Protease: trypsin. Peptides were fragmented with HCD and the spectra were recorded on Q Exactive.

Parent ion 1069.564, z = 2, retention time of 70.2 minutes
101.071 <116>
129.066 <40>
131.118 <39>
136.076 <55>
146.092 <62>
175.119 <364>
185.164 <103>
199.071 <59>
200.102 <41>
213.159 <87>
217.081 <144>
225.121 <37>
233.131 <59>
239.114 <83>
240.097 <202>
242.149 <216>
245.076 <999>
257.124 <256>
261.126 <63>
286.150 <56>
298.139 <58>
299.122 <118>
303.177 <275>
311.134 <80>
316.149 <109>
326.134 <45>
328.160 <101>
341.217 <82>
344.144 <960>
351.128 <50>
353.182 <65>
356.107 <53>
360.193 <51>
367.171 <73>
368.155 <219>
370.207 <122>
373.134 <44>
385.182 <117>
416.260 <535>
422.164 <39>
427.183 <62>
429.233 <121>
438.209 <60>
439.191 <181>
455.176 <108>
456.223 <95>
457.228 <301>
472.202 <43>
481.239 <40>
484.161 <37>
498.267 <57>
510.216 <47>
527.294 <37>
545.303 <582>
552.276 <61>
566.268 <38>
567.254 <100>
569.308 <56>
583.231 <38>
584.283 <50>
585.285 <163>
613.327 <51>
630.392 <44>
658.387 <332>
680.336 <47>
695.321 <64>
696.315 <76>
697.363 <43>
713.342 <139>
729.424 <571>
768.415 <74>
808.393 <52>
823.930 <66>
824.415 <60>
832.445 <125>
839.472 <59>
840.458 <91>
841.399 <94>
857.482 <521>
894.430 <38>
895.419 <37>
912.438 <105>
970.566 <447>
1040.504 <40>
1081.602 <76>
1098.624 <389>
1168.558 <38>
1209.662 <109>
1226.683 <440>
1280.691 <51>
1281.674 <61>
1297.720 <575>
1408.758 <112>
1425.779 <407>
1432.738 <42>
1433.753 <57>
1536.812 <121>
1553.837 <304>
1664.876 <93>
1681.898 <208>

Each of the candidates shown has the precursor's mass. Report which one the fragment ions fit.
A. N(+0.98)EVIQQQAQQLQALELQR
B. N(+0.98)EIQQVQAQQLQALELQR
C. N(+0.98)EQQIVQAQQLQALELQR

N(+0.98)EVIQQQAQQLQALELQR, candidate A. The matched b and y ions number 23 for A, 18 for B and 19 for C.

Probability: 99%
Peak assignments: y1+ 175.119 | y2+ 303.177 | y3+ 416.260 | y4+ 545.303 | y5+ 658.387 | y6+ 729.424 | y7+ 857.482 | y8+ 970.566 | y9+ 1098.624 | y10+ 1226.683 | y11+ 1297.720 | y12+ 1425.779 | y13+ 1553.837 | y14+ 1681.898 | b2+ 245.076 | b3+ 344.144 | b4+ 457.228 | b5+ 585.285 | b6+ 713.342 | b7+ 841.399 | b8+ 912.438 | b9+ 1040.504 | b10+ 1168.558 | y2-NH3+ 286.150 | y4-H2O+ 527.294 | y7-H2O+ 839.472 | y7-NH3+ 840.458 | y9-NH3+ 1081.602 | y10-NH3+ 1209.662 | y11-NH3+ 1280.691 | y12-NH3+ 1408.758 | y13-NH3+ 1536.812 | y13-H2O++ 768.415 | y14-NH3+ 1664.876 | y14-H2O++ 832.445 | b3-H2O+ 326.134 | b6-NH3+ 696.315 | b8-H2O+ 894.430 | b8-NH3+ 895.419 | a2+ 217.081 | a3+ 316.149 | a4+ 429.233 | internal VI-CO 185.164 | internal QA 200.102 | internal VI 213.159 | internal IQ 242.149 | internal QQ 257.124 | internal QQA 328.160 | internal VIQ 341.217 | internal IQQ 370.207 | internal QQQ 385.182 | internal IQQQ 498.267 | Imm-Q 101.071